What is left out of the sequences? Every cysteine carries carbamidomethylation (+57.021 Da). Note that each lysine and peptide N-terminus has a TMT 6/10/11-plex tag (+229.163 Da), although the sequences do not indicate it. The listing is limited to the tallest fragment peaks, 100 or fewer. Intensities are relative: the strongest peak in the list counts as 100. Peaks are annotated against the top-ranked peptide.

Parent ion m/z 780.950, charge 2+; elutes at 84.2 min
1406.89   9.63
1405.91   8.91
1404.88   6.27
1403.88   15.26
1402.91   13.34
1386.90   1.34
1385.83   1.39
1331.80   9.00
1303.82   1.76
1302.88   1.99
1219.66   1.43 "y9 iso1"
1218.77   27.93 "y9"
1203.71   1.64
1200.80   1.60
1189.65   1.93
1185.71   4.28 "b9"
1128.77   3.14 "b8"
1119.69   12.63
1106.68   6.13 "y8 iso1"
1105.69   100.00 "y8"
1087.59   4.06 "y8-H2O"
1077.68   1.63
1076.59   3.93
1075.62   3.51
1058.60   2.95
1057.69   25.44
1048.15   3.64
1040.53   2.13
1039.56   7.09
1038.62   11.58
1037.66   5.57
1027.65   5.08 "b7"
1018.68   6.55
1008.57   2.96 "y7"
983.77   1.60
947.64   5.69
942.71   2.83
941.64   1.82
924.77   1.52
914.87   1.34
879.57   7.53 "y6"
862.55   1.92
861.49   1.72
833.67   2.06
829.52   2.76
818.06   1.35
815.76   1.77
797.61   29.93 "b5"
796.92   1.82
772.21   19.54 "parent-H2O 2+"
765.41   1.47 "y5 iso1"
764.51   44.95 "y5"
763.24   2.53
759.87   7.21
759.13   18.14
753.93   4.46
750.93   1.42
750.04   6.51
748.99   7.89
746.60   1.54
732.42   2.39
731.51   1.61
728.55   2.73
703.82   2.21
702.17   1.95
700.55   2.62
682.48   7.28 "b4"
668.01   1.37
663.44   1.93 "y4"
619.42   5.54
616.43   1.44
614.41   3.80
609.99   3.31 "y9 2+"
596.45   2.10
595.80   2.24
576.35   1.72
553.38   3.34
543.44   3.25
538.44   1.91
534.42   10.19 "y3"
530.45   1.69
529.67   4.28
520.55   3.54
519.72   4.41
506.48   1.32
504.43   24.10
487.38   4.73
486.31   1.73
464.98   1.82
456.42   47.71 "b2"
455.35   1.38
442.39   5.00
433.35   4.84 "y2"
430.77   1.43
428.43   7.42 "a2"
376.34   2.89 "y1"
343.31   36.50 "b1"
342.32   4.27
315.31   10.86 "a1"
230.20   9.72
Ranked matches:
* LLPEDTETGK, 99%
Modifications: only the fixed ones
Chemical formula: C63[13C]8H119N13[15N]2O23
Calculated monoisotopic mass: 1559.8812 Da
Share of listed intensity explained: 53%
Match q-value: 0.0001
Protein match: E3 ubiquitin-protein ligase RNF169 (RNF169, Q8NCN4)
Location: 211-220
Organism: Homo sapiens
Observed mass: 1559.885 Da

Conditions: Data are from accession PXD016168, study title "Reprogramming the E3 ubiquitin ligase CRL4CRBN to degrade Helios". The sample was sourced from Homo sapiens. Recorded for this sample: run type: fraction series; strain: Jurkat; material: cells; health: T-cell acute lymphoblastic leukemia cell line; time: 4 hours; tmt channels: vehicle (DMSO) x3, ALV1 1 µM, ALV2 1 µM; fraction: 19. The proteins had been digested by trypsin. Setup: Orbitrap Fusion Lumos, CID. Expect fragment mass errors of up to 0.5 m/z.